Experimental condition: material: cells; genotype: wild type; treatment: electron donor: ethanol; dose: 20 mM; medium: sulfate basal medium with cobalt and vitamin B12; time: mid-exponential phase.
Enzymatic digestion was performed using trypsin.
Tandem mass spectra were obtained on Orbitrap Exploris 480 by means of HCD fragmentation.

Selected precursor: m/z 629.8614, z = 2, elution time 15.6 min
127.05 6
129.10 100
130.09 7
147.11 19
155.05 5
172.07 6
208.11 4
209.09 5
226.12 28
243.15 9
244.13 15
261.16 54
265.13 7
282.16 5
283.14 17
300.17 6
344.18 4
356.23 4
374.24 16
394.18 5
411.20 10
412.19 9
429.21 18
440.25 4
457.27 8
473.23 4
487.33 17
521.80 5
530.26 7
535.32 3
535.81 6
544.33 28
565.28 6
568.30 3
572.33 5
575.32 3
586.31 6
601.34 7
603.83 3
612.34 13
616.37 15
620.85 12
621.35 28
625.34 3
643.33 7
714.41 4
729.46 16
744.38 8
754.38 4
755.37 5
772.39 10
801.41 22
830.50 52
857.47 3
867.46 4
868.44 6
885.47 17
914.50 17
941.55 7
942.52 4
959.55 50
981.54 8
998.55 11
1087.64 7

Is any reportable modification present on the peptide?
Nope.

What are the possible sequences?
GNKETLELINK
Chance of being right: 90%
Alternative assignments: none close

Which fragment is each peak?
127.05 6 ?
129.10 100 y1-H2O
130.09 7 y1-NH3
147.11 19 y1
155.05 5 b2-NH3
172.07 6 b2
208.11 4 ?
209.09 5 ?
226.12 28 ?
243.15 9 y2-H2O
244.13 15 y2-NH3
261.16 54 y2
265.13 7 ?
282.16 5 b3-H2O
283.14 17 b3-NH3
300.17 6 b3
344.18 4 ETL internal
356.23 4 y6-H2O^2+
374.24 16 y3
394.18 5 ?
411.20 10 b4-H2O
412.19 9 b4-NH3
429.21 18 b4
440.25 4 ?
457.27 8 TLEL internal
473.23 4 ETLE internal
487.33 17 y4
521.80 5 ?
530.26 7 b5
535.32 3 y9-H2O^2+
535.81 6 y9-NH3^2+
544.33 28 y9^2+
565.28 6 ?
568.30 3 ?
572.33 5 ?
575.32 3 ?
586.31 6 ?
601.34 7 ?
603.83 3 ?
612.34 13 ?
616.37 15 y5
620.85 12 precursor-H2O^2+
621.35 28 precursor-NH3^2+
625.34 3 b6-H2O
643.33 7 ?
714.41 4 ?
729.46 16 y6
744.38 8 ?
754.38 4 b7-H2O
755.37 5 b7-NH3
772.39 10 b7
801.41 22 ?
830.50 52 y7
857.47 3 a8
867.46 4 b8-H2O
868.44 6 b8-NH3
885.47 17 b8
914.50 17 ?
941.55 7 ?
942.52 4 y8-NH3
959.55 50 y8
981.54 8 b9-NH3
998.55 11 b9
1087.64 7 y9

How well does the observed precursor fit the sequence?
Calculation gives m/z 629.8537, hence an error of +12.2 ppm.

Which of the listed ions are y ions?
y1, y2, y3, y4, y5, y6, y7, y8 and y9.